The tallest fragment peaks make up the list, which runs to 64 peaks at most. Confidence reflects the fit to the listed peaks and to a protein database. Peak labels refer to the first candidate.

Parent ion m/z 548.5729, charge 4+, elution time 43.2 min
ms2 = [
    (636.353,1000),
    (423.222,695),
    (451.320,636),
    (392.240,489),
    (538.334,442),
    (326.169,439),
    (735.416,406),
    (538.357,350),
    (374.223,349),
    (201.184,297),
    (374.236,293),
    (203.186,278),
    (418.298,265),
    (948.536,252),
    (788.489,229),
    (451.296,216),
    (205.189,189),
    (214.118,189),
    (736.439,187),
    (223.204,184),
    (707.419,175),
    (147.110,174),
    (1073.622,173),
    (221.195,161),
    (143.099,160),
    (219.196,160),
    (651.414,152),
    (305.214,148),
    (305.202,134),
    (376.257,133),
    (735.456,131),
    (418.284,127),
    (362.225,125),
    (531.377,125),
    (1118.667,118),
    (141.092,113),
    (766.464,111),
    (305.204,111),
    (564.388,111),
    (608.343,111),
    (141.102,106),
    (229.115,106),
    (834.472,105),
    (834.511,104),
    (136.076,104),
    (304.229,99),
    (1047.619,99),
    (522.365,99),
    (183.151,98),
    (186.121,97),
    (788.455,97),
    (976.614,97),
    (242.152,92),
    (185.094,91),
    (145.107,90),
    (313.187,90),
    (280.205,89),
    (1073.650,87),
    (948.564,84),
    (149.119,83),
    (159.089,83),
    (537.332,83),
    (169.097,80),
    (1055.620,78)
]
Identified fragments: 451.320 (y1 +K(+304.21)), 538.357 (y2 +S), 766.464 (y4 +DL), 976.614 (y6 +PL), 1073.650 (y7 +P), 537.332 (y7++), 392.240 (b1 +(+304.21)-S), 636.353 (b3 +PF), 834.511 (b5 +VV), 948.536 (b6 +N), 1047.619 (b7 +V), 1118.667 (b8 +A), 1055.620 (y7-H2O), 313.187 (VVN internal), 423.222 (PPLD internal), 305.214 (cleaved tag)
Shortlist:
1) (+304.21)-SPFVVNVAPPLDLSK(+304.21) - secure, 99%
Modifications: an iTRAQ 8-plex tag on the N-terminus and an iTRAQ 8-plex tag on K15; Elemental formula: C88[13C]14H167N23[15N]2O27; Theoretical neutral mass: 2190.2874 Da; Precursor error: -11.3 ppm; Share of listed intensity explained: 36%; Cleavages seen: 10 of 14; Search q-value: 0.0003; Protein match: Calponin-homology (CH) domain-containing protein (FLNC, A0ABI7X0H7); Residues: 976-990; Organism: Felis catus; Measured neutral mass: 2190.262 Da

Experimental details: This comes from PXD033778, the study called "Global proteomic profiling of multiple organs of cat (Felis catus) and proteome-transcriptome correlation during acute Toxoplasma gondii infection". Sample origin: Felis catus. Proteins were digested with trypsin. What were the spectra measured on? TripleTOF 5600.